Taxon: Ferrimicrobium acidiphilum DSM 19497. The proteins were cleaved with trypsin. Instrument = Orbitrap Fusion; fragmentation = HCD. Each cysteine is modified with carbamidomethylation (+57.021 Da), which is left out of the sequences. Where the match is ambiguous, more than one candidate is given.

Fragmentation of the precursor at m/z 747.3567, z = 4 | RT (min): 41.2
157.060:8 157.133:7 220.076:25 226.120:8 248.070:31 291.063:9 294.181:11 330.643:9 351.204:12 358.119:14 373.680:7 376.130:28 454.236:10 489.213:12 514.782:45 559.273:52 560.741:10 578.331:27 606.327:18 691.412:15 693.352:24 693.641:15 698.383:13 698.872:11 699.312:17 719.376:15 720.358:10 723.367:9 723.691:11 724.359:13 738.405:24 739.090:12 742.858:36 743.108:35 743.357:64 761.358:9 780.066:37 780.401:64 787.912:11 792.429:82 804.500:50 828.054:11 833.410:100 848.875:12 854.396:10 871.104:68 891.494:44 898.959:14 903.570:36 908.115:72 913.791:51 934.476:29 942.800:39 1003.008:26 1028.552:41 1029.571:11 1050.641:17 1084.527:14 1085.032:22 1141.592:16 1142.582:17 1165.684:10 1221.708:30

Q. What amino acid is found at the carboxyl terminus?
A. Lysine, i.e. K.

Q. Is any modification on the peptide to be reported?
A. No, there is none to report.

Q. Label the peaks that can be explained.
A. 294.181 is y2, 606.327 is y5, 693.352 is y6, 792.429 is y7, 891.494 is y8, 1028.552 is y9, 514.782 is y9(2+), 719.376 is y12(2+), 898.959 is y15(2+), 934.476 is y16(2+), 1003.008 is y17(2+), 1084.527 is y18(2+), 723.367 is y18(3+), 780.066 is y20(3+), 833.410 is y21(3+), 871.104 is y22(3+), 913.791 is y23(3+), 942.800 is y24(3+), 248.070 is b2, 376.130 is b3, 489.213 is b4, 848.875 is b14(2+), 699.312 is b17(3+), 358.119 is b3-H2O, 220.076 is a2, 742.858 is precursor-H2O(4+), 743.108 is precursor-NH3(4+), 743.357 is precursor-NH3(4+) iso1, 780.401 is y20(3+) iso1, 1085.032 is y18(2+) iso1

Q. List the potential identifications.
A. CSQLCGLYHADMLFYVHVVSPSQFK (99%)
Probable second peptide in the scan: NGTGNFVLLGAVGFK (2+, m/z 747.41): 351.204 is y3, 578.331 is y6, 691.412 is y7, 804.500 is y8, 903.570 is y9, 1050.641 is y10, 1221.708 is y12